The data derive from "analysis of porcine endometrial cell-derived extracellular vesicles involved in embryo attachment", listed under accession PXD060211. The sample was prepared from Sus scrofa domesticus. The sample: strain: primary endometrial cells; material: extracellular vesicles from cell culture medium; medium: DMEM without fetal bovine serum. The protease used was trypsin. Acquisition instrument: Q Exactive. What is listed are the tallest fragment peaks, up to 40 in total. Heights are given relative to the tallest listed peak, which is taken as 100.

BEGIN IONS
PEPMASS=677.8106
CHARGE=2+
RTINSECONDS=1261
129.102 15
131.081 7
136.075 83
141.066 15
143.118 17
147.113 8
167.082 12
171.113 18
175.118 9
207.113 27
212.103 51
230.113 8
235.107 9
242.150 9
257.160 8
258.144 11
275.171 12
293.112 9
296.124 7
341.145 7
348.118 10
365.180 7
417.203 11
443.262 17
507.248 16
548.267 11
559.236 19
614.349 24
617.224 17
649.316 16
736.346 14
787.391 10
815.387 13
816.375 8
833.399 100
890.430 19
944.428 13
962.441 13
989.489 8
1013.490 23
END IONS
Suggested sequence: GTAYEPSTGTDQK
Confidence in the match: 0.99
Mods: none | Formula: C56H87N15O24 | Calculated monoisotopic mass: 1353.6048 Da | Residues the ladder does not order: G1-A3, G9-D11
Assignments: [(129.102, "y1-18"), (131.081, "a2"), (136.075, "imm(Y)"), (141.066, "b2-18"), (147.113, "y1"), (207.113, "internal AY-28"), (212.103, "b3-18"), (230.113, "b3"), (235.107, "internal AY"), (257.160, "y2-18"), (258.144, "y2-17"), (275.171, "y2"), (293.112, "internal YE"), (417.203, "y8^2"), (548.267, "y5"), (559.236, "internal PSTGTD"), (649.316, "y6"), (736.346, "y7"), (815.387, "y8-18"), (816.375, "y8-17"), (833.399, "y8"), (944.428, "y9-18"), (962.441, "y9")]